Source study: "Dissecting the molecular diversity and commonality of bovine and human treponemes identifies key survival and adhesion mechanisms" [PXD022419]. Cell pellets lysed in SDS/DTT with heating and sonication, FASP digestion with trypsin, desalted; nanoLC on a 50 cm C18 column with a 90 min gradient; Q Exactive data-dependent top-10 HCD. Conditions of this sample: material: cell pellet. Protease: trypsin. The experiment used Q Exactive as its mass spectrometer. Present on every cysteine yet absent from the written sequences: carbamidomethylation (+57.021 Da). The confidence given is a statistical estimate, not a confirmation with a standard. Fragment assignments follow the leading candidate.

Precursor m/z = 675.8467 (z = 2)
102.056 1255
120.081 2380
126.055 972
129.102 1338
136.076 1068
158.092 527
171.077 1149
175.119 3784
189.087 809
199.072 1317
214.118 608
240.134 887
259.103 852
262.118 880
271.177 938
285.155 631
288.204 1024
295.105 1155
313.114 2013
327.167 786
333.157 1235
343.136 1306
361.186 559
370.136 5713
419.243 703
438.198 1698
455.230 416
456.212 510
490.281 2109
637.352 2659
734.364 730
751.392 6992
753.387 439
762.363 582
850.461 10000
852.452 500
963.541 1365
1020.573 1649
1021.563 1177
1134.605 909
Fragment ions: 102.056 is a1 | 120.081 is F immonium | 158.092 is y1-17 | 175.119 is y1 | 189.087 is a2 | 199.072 is b2-18 | 214.118 is int VN | 259.103 is int SNG | 262.118 is int NF | 271.177 is y2-17 | 285.155 is int NGL | 288.204 is y2 | 313.114 is b3-18 | 333.157 is int NFA | 361.186 is int VNF | 370.136 is b4-18 | 419.243 is y3 | 490.281 is y4 | 637.352 is y5 | 734.364 is y6-17 | 751.392 is y6 | 850.461 is y7 | 963.541 is y8 | 1020.573 is y9 | 1134.605 is y10
Likeliest peptide: ESNGLVNFAMLR (almost certain, 99%)
PTMs: none; Intensity explained: 79%; Bond coverage: 10 of 11; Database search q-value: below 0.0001; Order not shown by the fragments: E1-S2